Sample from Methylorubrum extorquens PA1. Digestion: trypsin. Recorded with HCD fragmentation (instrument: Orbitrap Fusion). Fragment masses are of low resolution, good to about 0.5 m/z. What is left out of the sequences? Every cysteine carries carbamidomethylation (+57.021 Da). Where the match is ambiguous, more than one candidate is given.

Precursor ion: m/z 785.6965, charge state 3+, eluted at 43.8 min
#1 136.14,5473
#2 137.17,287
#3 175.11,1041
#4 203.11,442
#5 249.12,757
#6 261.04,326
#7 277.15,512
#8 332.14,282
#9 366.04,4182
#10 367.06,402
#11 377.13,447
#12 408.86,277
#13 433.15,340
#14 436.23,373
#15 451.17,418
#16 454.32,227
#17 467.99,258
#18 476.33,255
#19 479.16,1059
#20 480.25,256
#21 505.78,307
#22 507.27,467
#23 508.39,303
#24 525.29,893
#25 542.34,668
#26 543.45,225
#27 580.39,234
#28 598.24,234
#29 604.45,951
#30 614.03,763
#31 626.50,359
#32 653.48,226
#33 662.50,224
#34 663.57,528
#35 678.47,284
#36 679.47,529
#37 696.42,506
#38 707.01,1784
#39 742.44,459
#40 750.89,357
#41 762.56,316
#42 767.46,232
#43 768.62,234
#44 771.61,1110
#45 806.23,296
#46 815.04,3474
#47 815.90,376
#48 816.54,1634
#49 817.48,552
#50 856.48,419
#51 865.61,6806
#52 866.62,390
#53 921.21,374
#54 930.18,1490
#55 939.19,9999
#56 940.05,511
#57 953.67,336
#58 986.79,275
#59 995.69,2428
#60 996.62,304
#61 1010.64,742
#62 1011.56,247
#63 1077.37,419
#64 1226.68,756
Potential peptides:
1) SDYLFTSESVSEGHPDKVSDR: 99%
PTMs: none
Formula: C100H151N27O39
Calculated monoisotopic mass: 2354.0662 Da
Share of listed intensity explained: 76%
Backbone bonds with an ion: 14 of 20
Protein: S-adenosylmethionine synthase (metK, A9W731)
Position in protein: 4-24
Protein's organism: Methylorubrum extorquens
Observed mass: 2354.068 Da
Fragment ions:
136.14 → imm. Y
175.11 → y1 or a2
203.11 → b2
366.04 → b3
367.06 → b3 isotope
408.86 → y7++
476.33 → y4
479.16 → b4
480.25 → b4 isotope
604.45 → y5
614.03 → y11++
663.57 → y12++
707.01 → y13++
771.61 → y14++
815.04 → y15++
816.54 → y7
817.48 → y7 isotope
865.61 → y16++
930.18 → y17-H2O++
939.19 → y17++
953.67 → y8
995.69 → y18++
1010.64 → y9
1011.56 → y9 isotope
1226.68 → y11